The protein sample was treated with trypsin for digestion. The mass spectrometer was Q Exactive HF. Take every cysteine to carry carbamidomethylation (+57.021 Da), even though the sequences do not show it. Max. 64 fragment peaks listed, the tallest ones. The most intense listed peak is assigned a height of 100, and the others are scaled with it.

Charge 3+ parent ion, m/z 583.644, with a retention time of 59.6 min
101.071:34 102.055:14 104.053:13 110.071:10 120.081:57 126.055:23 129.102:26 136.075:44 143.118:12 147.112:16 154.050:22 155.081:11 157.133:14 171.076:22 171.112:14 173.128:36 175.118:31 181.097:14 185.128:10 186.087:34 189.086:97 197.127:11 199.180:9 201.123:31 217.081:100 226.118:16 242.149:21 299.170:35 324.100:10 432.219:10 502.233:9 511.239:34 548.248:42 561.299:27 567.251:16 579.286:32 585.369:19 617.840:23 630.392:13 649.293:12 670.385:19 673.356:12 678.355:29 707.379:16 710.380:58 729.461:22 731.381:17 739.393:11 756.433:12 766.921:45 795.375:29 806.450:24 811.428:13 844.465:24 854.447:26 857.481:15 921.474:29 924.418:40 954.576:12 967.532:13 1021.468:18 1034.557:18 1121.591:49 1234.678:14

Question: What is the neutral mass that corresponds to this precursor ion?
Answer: 1747.910 Da, from (m/z − 1.00728) × 3.

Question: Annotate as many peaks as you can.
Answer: y1 = 175.12; y3 = 432.22; y4 = 579.29; y5 = 678.36; y6 = 806.45; y7 = 921.47; y8 = 1034.56; y9 = 1121.59; y9 2+ = 561.30; y10 = 1234.68; y10 2+ = 617.84; y12 2+ = 710.38; y13 2+ = 766.92; b2 = 217.08; y11-NH3 2+ = 673.36; a2 = 189.09; int LG-CO = 143.12; int LG = 171.11; int IS-CO = 173.13; int GQ = 186.09; int IS = 201.12; int QI = 242.15; int LGQ = 299.17; Q immonium = 101.07; E immonium = 102.06; F immonium = 120.08

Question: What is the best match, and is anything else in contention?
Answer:
  SELGQISLDKVFQER (99%)

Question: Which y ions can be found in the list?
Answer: y1, y3, y4, y5, y6, y7, y8, y9, y10, y12 and y13.

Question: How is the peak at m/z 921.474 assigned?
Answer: You are looking at y7 at m/z 921.474, which corresponds to the last 7 residues (DKVFQER), charge 1+.